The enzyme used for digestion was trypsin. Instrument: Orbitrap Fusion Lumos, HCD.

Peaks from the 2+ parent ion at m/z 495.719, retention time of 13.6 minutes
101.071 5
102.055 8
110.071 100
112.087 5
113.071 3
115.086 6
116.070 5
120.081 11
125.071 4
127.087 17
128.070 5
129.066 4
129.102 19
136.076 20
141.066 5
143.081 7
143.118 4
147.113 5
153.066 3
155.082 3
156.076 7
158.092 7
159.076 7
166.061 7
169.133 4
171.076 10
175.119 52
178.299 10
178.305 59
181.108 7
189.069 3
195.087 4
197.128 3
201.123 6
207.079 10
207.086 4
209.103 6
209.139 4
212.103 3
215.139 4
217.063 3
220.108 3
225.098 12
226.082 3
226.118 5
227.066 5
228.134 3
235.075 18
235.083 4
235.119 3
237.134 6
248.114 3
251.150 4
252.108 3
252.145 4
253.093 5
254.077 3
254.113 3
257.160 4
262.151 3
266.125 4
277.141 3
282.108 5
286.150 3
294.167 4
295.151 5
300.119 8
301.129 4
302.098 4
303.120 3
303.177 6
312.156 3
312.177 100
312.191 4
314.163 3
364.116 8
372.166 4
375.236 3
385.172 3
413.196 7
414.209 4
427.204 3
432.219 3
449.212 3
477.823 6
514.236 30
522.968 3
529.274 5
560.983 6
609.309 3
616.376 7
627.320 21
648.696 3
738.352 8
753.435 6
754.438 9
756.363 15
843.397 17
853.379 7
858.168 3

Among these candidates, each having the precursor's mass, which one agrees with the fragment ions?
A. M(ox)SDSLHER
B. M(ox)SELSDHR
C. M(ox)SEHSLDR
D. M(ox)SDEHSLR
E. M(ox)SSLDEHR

Option B, M(ox)SELSDHR.

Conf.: confident
Peak identities: y2 312.177, immonium H 110.071, y1 175.119, y4 514.236, y5 627.320, b2 235.075, y7 843.397, y6 756.363, DH-CO internal 225.098, a2 207.079, b2-CH4SO 171.076, b3 364.116, immonium E 102.055, y6-H2O 738.352, b3-CH4SO 300.119, y7-H2O^2 413.196, y1-NH3 158.092, LS internal 201.123, DH internal 253.093, y2-NH3 295.151, immonium R-NH3 112.087, y2-H2O 294.167, y5^2 314.163, y3 427.204, y5-H2O 609.309, b2-H2O 217.063